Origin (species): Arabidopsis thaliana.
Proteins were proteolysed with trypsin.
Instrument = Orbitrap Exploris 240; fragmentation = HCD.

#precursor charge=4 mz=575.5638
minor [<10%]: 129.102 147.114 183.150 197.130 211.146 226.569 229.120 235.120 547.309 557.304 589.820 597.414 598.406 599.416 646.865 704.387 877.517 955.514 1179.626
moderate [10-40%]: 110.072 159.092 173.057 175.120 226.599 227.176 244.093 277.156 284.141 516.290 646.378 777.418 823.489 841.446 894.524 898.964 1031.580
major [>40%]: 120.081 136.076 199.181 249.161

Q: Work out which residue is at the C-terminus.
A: The residue is arginine (R).

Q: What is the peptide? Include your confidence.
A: IIYIDGAFDLFHAGHVEILR 0.99

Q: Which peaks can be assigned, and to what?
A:
m/z 175.120: y1
m/z 823.489: y7
m/z 894.524: y8
m/z 1031.580: y9
m/z 516.290: y9^2
m/z 589.820: y10^2
m/z 646.378: y11^2
m/z 777.418: y13^2
m/z 841.446: y15^2
m/z 898.964: y16^2
m/z 955.514: y17^2
m/z 227.176: b2
m/z 199.181: a2
m/z 173.057: internal-DG
m/z 229.120: internal-ID
m/z 244.093: internal-DGA
m/z 249.161: internal-IY-CO
m/z 277.156: internal-IY
m/z 110.072: imm H
m/z 120.081: imm F
m/z 136.076: imm Y

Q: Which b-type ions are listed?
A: b2.

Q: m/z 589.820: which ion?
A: m/z 589.820 represents y10^2, namely the last 10 residues (FHAGHVEILR), charge 2+.